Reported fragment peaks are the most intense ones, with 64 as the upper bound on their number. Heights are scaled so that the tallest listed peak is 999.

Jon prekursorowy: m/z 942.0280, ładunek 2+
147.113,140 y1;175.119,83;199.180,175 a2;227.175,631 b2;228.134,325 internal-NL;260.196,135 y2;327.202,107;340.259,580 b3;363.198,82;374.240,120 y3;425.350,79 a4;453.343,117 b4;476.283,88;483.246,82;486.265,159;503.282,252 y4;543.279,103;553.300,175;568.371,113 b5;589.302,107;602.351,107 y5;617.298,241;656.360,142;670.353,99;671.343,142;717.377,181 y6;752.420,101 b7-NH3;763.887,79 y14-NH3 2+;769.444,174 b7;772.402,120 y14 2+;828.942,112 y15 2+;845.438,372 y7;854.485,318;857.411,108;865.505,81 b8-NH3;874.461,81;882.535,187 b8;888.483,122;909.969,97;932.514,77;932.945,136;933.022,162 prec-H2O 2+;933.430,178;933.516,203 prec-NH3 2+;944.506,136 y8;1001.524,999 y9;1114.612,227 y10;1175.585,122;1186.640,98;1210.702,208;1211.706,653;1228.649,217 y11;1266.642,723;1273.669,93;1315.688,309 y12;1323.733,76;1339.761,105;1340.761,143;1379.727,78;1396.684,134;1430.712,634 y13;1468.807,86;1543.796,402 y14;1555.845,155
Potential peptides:
1. LLIIDSNLGVQDVENLK: secure
Mods: none
Elemental formula: C83H143N21O28
Calculated mass: 1882.0411 Da
Error: +0.2 ppm
Explained intensity: 58%
Cleavages seen: 15 of 16
Precursor neutral mass: 1882.041 Da
Residues whose order the peaks leave open: none

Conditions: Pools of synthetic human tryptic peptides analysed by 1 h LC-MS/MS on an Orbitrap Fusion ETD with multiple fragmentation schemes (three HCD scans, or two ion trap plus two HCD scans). Sample details: run type: standard. MS2 fragmentation method: HCD. Sample: chemically synthesised peptides.